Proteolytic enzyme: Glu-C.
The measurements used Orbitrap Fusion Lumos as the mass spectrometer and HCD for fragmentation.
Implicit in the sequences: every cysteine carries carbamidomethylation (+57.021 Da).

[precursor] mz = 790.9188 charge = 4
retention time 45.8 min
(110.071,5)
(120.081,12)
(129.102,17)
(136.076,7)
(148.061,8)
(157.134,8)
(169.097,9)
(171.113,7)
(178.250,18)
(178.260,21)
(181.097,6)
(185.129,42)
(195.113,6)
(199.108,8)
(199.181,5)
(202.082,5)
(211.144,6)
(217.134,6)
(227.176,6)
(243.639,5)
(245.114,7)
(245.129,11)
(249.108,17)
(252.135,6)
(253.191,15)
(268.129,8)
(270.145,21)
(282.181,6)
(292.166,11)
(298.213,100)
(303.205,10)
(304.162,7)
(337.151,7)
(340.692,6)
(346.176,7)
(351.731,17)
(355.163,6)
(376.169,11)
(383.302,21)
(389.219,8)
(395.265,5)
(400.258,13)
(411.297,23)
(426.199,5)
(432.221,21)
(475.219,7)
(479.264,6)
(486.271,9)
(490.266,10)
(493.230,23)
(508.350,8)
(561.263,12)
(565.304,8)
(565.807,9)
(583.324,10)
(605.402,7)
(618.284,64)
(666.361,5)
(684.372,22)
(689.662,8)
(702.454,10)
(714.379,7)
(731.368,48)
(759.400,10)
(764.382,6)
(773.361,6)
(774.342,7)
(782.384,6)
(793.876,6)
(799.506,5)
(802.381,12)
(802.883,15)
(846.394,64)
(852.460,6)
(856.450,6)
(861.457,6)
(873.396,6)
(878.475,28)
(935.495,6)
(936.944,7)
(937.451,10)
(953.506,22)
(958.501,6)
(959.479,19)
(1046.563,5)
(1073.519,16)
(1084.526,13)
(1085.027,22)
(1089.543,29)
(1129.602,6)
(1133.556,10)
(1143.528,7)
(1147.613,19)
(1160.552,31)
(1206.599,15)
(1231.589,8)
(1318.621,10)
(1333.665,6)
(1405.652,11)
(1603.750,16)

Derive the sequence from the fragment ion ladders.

Since the precursor at m/z 790.9188 has charge 4+, its neutral mass is 3159.646 Da.

The y ions, taken from the C-terminus, build up from water plus a proton (19.018):
y1 148.061: +129.043 = E
y2 304.162: +156.101 = R
y3 432.221: +128.059 = Q
y4 561.263: +129.042 = E
y5 618.284: +57.021 = G
y6 731.368: +113.084 = L/I
y7 846.394: +115.026 = D
y8 959.479: +113.085 = L/I
y9 1073.519: +114.040 = N
y10 1160.552: +87.033 = S
y11 1231.589: +71.037 = A
y12 1318.621: +87.032 = S
y13 1405.652: +87.031 = S
y15 1603.750: +198.098 = a gap consistent with P + T
Final y -> MH+: 1556.90 = an open gap

b series, reading in from the N-terminus, initial value a proton (1.007):
b2 185.129: +184.122 = a gap consistent with A + L/I
b3 298.213: +113.084 = L/I
b4 411.297: +113.084 = L/I
b5 508.350: +97.053 = P
b6 605.402: +97.052 = P
b7 702.454: +97.052 = P
b8 799.506: +97.052 = P

Across the two ladders, b 799.506 to the complement of y 1603.750: 758.40 = an open gap

Sequence with mass gaps: [184.122 Da]LLPPPP[758.40 Da][198.098 Da]SSASNLDLGEQRE. L stands for leucine or isoleucine, which have the same mass.

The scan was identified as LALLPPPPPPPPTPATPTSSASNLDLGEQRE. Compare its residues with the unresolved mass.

184.122: LA, 184.121 by calculation
758.40: PPPPTPAT, 758.396 by calculation
198.098: PT, 198.100 by calculation
Total: 3159.645 Da calculated, 3159.646 Da from the precursor.

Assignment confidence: 0.99
Assigned peaks: y1 = 148.061; y2 = 304.162; y3 = 432.221; y4 = 561.263; y5 = 618.284; y6 = 731.368; y7 = 846.394; y8 = 959.479; y9 = 1073.519; y10 = 1160.552; y11 = 1231.589; y12 = 1318.621; y13 = 1405.652; y15 = 1603.750; y15^2 = 802.381; y18^2 = 936.944; y21^2 = 1084.526; b2 = 185.129; b3 = 298.213; b4 = 411.297; b5 = 508.350; b6 = 605.402; b7 = 702.454; b8 = 799.506; y10-NH3 = 1143.528; a2 = 157.134; a4 = 383.302; internal PA = 169.097; internal LG = 171.113; internal PT-H2O = 181.097; internal PP = 195.113; internal PT = 199.108; internal LL-CO = 199.181; internal SN = 202.082; internal LP = 211.144; internal LL = 227.176; internal TPA-H2O = 252.135; internal TPA = 270.145; internal PPP = 292.166; internal PPPP = 389.219; internal ALLP = 395.265; internal PPPPP = 486.271; internal PPPPT = 490.266; internal PPPPPP = 583.324; y15^2 isotope = 802.883; y18^2 isotope = 937.451; y21^2 isotope = 1085.027